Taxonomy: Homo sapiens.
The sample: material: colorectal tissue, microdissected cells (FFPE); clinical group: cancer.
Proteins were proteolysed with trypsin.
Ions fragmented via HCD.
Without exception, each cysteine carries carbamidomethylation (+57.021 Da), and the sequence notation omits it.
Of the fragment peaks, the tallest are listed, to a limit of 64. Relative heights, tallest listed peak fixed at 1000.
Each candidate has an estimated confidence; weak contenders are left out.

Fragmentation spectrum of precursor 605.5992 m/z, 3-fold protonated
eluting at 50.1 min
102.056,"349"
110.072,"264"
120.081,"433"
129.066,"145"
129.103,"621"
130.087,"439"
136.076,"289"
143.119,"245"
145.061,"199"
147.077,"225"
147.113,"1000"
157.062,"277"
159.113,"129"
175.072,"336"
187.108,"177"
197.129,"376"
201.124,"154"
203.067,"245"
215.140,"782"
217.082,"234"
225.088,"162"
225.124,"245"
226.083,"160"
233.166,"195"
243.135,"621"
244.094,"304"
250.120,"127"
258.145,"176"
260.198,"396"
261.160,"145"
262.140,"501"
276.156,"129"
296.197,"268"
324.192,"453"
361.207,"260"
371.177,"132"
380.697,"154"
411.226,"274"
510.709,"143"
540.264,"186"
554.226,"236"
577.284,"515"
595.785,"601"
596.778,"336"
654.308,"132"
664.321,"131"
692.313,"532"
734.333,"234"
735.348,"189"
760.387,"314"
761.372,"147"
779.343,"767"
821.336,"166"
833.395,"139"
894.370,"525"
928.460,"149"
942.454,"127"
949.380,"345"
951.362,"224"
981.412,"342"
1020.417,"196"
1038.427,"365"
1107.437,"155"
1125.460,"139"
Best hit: ELVSSSSSGSDSDSEVDK
Assignment confidence: very strong
Alternatives: none
Mods: none | Chemical formula: C70H115N19O37 | Theoretical neutral mass: 1813.7701 Da | Error: +3.1 ppm | Cleavages seen: 11 of 17 | Source protein: Activated RNA polymerase II transcriptional coactivator p15 (SUB1, P53999) | Location: 6-23 | Order not shown by the fragments: E1-L2, V3-S7, S14-E15
Assignments: 102.056 a1, 129.103 y1-H2O, 130.087 y1-NH3, 145.061 internal-SG, 147.077 internal-SS-CO, 147.113 y1, 157.062 internal-SS-H2O, 159.113 internal-VS-CO, 175.072 internal-SS, 187.108 internal-VS, 203.067 internal-SD, 215.140 a2, 217.082 internal-SE, 225.124 b2-H2O, 243.135 b2, 262.140 y2, 324.192 b3-H2O, 361.207 y3, 411.226 b4-H2O, 510.709 y10-H2O²⁺, 554.226 y11-H2O²⁺, 577.284 y5, 692.313 y6, 779.343 y7, 894.370 y8, 981.412 y9, 1020.417 y10-H2O, 1038.427 y10, 1107.437 y11-H2O, 1125.460 y11